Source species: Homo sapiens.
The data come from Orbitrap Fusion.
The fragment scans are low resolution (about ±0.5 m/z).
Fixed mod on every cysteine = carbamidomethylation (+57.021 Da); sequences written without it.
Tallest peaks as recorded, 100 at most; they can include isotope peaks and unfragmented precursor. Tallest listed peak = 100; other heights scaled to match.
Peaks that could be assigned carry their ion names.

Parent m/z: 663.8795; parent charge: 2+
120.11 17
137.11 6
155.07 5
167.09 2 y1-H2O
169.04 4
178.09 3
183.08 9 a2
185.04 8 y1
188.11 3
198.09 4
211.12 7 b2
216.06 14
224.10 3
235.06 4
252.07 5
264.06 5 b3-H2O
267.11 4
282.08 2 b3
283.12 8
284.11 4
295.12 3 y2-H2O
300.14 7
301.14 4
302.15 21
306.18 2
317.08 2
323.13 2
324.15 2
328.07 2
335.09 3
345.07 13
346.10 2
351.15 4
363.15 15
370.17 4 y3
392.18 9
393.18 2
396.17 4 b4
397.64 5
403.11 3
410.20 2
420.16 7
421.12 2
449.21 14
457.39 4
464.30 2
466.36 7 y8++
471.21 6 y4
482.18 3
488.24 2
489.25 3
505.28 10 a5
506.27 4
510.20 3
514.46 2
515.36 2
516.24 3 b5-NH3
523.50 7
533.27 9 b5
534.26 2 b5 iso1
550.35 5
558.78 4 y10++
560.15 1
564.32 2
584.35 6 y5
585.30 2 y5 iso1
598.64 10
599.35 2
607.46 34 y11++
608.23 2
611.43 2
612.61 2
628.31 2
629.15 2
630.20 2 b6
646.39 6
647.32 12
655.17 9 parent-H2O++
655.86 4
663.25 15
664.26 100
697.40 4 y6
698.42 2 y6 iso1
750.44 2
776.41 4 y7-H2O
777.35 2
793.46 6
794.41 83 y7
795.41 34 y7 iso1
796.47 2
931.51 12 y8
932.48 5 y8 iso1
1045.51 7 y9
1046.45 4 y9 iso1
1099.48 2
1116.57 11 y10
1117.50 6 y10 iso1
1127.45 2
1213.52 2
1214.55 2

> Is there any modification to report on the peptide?
Yes, it has a heavy SILAC label on R12.

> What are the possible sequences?
LPANHPLLTGQR[+10.0083]
Estimated probability: 99%
Alternative assignments: nothing close

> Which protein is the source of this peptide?
V-type proton ATPase catalytic subunit A (ATP6V1A, P38606), residues 221 to 232.